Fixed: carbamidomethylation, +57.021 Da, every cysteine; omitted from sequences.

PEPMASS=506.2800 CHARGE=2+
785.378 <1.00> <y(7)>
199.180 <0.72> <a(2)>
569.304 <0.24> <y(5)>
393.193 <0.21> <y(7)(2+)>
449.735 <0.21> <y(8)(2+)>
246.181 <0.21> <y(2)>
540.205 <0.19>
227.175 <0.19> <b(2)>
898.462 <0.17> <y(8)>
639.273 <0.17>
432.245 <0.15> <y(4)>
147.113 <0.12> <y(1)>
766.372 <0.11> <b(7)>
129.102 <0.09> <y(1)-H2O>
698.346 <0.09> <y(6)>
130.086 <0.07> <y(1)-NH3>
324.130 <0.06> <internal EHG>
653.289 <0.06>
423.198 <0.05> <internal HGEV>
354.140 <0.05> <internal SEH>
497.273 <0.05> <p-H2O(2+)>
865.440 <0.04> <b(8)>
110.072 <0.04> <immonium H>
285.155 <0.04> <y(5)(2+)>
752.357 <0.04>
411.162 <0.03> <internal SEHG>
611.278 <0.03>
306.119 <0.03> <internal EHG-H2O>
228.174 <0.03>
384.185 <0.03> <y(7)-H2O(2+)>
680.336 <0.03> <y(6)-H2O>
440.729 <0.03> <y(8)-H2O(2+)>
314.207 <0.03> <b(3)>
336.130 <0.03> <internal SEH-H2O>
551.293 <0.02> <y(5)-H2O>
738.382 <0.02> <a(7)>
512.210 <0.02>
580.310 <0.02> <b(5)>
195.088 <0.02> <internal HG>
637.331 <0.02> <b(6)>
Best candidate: LLSEHGEVK
Chance of being right: 90%
Modified residues: none | Formula: C44H74N12O15 | Monoisotopic mass: 1010.5397 Da | Mass error: +5.7 ppm | Bond coverage: 8 of 8 | Protein: Serine/threonine-protein kinase 24 (STK24, Q9Y6E0) | Organism: Homo sapiens | Order taken from the database: none

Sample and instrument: Taxonomy: Homo sapiens. Tandem mass spectra were obtained by HCD.